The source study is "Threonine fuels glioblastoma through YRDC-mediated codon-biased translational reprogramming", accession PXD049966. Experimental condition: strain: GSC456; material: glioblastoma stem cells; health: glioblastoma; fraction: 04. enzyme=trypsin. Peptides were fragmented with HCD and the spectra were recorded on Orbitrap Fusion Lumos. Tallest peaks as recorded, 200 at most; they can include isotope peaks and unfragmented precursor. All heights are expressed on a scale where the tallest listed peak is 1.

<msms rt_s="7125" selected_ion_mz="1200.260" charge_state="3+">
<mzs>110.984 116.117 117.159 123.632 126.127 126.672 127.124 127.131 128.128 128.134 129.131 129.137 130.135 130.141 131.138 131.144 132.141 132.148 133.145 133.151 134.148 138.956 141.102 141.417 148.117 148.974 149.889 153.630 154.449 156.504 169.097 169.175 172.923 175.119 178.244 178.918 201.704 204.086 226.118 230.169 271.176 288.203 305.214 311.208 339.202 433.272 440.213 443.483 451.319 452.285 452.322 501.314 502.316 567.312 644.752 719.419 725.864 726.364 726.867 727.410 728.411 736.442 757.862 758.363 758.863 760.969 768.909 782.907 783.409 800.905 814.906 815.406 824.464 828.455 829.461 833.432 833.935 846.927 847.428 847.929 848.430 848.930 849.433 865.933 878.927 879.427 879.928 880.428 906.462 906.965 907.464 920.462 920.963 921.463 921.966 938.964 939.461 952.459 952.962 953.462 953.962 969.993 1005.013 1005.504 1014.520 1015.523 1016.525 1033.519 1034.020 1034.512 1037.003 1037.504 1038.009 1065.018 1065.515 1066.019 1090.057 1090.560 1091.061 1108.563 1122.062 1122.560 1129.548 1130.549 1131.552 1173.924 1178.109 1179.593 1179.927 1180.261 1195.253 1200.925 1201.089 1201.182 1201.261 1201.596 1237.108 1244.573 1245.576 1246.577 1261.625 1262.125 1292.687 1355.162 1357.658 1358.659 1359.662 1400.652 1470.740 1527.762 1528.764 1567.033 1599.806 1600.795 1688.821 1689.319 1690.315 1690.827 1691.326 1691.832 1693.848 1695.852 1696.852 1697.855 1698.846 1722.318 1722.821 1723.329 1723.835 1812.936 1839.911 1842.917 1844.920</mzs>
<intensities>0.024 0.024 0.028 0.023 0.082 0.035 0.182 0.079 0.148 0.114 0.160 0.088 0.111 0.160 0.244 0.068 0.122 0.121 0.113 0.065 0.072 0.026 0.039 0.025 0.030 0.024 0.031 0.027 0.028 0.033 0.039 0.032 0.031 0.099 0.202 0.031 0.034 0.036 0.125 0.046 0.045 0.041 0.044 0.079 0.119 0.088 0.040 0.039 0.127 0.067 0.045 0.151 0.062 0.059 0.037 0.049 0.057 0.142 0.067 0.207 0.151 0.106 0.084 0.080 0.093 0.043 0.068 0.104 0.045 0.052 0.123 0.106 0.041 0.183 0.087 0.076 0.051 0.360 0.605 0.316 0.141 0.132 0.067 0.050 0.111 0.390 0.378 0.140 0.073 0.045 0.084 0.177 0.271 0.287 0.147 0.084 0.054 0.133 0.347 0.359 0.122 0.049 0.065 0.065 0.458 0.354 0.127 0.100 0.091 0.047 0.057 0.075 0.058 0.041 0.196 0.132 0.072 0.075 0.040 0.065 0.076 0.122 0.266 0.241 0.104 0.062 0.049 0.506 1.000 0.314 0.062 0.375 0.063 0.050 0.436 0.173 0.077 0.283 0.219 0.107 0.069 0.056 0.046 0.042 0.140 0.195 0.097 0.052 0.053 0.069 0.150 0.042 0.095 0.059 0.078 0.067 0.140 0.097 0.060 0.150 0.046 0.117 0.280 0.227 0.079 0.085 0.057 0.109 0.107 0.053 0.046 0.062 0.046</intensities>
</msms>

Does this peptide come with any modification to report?
Yes. On the peptide: a TMTpro tag on the N-terminus, oxidation on M6 and carbamidomethylation on C10.

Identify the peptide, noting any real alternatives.
[+304.2071]-QFRPPM[+15.9949]GGYC[+57.0215]IEFPAGLIDDGETPEAAALR
Estimated confidence: almost certain

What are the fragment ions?
175.12 [y1 +R] | 288.20 [y2 +L] | 501.31 [y5 +AAA] | 727.41 [y7 +PE] | 828.46 [y8 +T] | 1014.52 [y10 +GE] | 1129.55 [y11 +D] | 1244.57 [y12 +D] | 1357.66 [y13 +I] | 1470.74 [y14 +L] | 1527.76 [y15 +G] | 1695.85 [y17 +PA] | 1842.92 [y18 +F] | 433.27 [b1 +[+304.2071]-Q] | 736.44 [b3 +FR] | 757.86 [b10 2+] | 878.93 [b12 2+ +IE] | 952.46 [b13 2+ +F] | 1065.02 [b16 2+ +PAG] | 1178.11 [b18 2+ +LI] | 271.18 [y2-NH3] | 719.42 [b3-NH3] | 1839.91 [b13-CH4SO] | 226.12 [int PAG] | 339.20 [int PAGL] | 440.21 [int PEAAA] | 452.29 [int PAGLI] | 567.31 [int PAGLID] | 305.21 [tag ion] | 126.13 [tag reporter] | 127.12 [tag reporter] | 127.13 [tag reporter] | 128.13 [tag reporter] | 128.13 [tag reporter] | 129.13 [tag reporter] | 129.14 [tag reporter] | 130.14 [tag reporter] | 130.14 [tag reporter] | 131.14 [tag reporter] | 131.14 [tag reporter] | 132.14 [tag reporter] | 132.15 [tag reporter] | 133.15 [tag reporter] | 133.15 [tag reporter] | 134.15 [tag reporter] | 502.32 [y5 iso1] | 728.41 [y7 iso1] | 758.36 [b10 2+ iso1] | 758.86 [b10 2+ iso2] | 829.46 [y8 iso1] | 1015.52 [y10 iso1] | 1016.53 [y10 iso2] | 1130.55 [y11 iso1] | 1131.55 [y11 iso2] | 1245.58 [y12 iso1] | 1246.58 [y12 iso2] | 1358.66 [y13 iso1] | 1359.66 [y13 iso2]

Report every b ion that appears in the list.
b1, b3, b10, b12, b13, b16 and b18.

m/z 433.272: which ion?
The identity of the m/z 433.272 peak is b1: the first residue (Q), charge 1+.

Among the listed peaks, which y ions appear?
y1, y2, y5, y7, y8, y10, y11, y12, y13, y14, y15, y17 and y18.